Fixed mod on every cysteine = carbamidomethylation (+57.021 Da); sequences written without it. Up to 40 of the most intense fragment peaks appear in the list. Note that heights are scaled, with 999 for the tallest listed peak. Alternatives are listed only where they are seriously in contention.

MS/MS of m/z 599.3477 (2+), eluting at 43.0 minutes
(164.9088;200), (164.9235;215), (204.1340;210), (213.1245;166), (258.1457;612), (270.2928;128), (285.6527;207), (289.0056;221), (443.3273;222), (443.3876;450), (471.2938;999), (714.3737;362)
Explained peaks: 204.13 = y2, 258.15 = b3, 471.29 = y5, 714.37 = y8
Sequences that fit:
1. SAVLIGGEPGIGK (0.90)
Elemental formula: C53H92N14O17
Intensity explained: 55%
Bonds covered: 4 of 12
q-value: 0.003

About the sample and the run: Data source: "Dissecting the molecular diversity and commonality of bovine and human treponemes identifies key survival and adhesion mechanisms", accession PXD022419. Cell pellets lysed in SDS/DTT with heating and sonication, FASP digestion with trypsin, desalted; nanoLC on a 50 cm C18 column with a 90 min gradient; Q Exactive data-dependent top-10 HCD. The sample: material: cell pellet. Protease: trypsin. Instrument | Q Exactive.